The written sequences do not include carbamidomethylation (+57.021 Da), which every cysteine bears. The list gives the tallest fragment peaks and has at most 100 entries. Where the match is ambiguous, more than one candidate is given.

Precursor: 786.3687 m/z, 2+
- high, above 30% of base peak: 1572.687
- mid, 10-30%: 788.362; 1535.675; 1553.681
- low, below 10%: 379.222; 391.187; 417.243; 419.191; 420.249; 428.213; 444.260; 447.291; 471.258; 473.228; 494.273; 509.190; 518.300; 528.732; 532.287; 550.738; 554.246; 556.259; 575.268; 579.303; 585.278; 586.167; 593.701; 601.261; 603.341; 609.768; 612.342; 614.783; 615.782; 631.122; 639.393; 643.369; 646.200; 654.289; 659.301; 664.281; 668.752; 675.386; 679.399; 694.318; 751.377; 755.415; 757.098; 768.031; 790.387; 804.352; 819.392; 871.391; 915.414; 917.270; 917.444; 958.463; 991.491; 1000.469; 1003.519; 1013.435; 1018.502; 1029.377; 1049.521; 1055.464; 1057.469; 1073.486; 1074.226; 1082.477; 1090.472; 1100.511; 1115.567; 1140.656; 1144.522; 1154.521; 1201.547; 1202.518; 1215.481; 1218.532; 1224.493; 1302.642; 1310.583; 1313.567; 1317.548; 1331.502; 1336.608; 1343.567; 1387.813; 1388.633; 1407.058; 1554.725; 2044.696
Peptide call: LAADGAGTM(+15.99)LTYEDK
Match probability: 0.90
Other possibilities: none
Modified residues: oxidation on M9
Formula: C66H106N16O26S
Theoretical neutral mass: 1570.7185 Da
Error: +2.8 ppm
Intensity explained: 13%
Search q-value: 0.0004
Observed mass: 1570.723 Da
Cleavage: one end was not made by the enzyme
Residues whose order the peaks leave open: L1-A2, A3-D4, G7-T8, D14-K15
Marked peaks:
y9 1073.486
y11 1201.547
y10 1144.522
y4 554.246
y9-H2O 1055.464
b9 804.352
b11-H2O 1000.469
y13²⁺ 694.318
b5 428.213
y7 915.414
y3 391.187
b10 917.444
y9-NH3²⁺ 528.732
b13 1310.583
b11 1018.502

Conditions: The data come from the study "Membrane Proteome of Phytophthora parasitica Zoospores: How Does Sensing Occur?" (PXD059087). Sample source (organism): Phytophthora nicotianae. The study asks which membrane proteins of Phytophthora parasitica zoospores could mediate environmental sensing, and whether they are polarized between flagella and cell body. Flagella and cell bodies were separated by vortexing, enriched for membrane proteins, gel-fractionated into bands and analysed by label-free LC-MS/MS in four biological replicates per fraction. Recorded for this sample: material: zoospore flagella membrane fraction; time: zoospore stage; medium: V8 liquid medium, then 2% water agar for 7 days, zoospores released in water; extract: membrane-enriched (Mem-PER), SDS-PAGE gel band in-gel tryptic digest. Protein cleavage by trypsin. The measurements were made on timsTOF Pro.